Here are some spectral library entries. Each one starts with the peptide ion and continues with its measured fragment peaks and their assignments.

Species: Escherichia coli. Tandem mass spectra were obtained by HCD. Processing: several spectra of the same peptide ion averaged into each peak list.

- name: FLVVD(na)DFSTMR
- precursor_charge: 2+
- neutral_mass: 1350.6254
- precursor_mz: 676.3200
          mz       Height          Ion
======================================
     101.071           10
     102.055            6
     104.053            8   immonium M
     110.071           19
     112.087            7 immonium R-NH3
     120.081          100   immonium F
     129.102           19
     130.087            9
     136.076           11
     147.113           18
     158.092            8      y1-NH3+
     173.092            6
     175.119           67          y1+
     176.107            7
     177.103            7
     185.165           20   int. LV-CO
     187.144            7
     201.124            6
     204.134           20
     213.160            6      int. LV
     215.139            5
     217.081            5
     221.129           84
     233.165           49          a2+
     249.123            7
     261.160           32          b2+
     288.203            5
     312.155            6     y5-H2O++
     317.219           13
     330.168            5
     345.103            8
     360.228            5          b3+
     453.285            6
     458.190            5
     498.306            5
     524.320           12
     531.349            6
     546.251            5
     596.307           15          b5+
     602.787            9        y10++
     603.254            6
     614.322            5
     639.351           14
     641.308           23          y5+
     646.268            7
     646.378            5
     654.310            9
     667.320            6 parent-H2O++
     674.266            6
     711.332           22          b6+
     718.288            5
     756.334            9          y6+
     821.452            5
     833.317            5
     876.309            6      y7-NH3+
     932.374           10
     935.368            5
     975.383           11      y8-NH3+
    1018.478           12
    1031.445           12
    1074.449           13      y9-NH3+
    1149.527           19
    1195.533            8
    1329.647            7
//
Certainty: 99%

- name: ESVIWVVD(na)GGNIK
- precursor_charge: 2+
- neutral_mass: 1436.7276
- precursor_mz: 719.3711
          mz       Height          Ion
======================================
     101.071           11
     102.055           16          a1+
     110.071           29
     120.081           54
     129.102           45      y1-H2O+
     130.086           34      y1-NH3+
     136.076           21
     141.066           12
     147.113           42          y1+
     158.093           29
     159.091           19   immonium W
     171.077           10
     175.119           75
     183.112           11
     183.150           10
     185.165           18   int. VI-CO
     186.087            9
     187.108           11      int. SV
     189.087           18          a2+
     197.128           10
     199.072           51      b2-H2O+
     201.124           14
     213.160           12      int. VI
     215.139           13
     217.082           50          b2+
     226.120           10
     246.157           13
     251.121           11
     257.129            9
     258.165           10
     260.197            9          y2+
     261.156           15
     270.145            9
     280.128            9
     298.140           60      b3-H2O+
     312.155           11
     313.159           14
     316.151           25          b3+
     330.165           19
     331.170           22
     382.170           13
     444.254            9
     445.253           12
     510.266           52
     625.294           15          y6+
     654.367           10
     665.302           10
     674.808           12
     695.338            9
     700.427           17
     701.420           11
     724.357           20          y7+
     823.430           40          y8+
     835.408           11
     881.412           33
     950.459           15          b8+
     991.501           10      y9-H2O+
     994.489           11
    1009.510          100          y9+
    1122.597           40         y10+
    1150.553           29         a11+
    1160.538            9     b11-H2O+
    1178.544           29         b11+
    1263.640           18
//
Certainty: 99%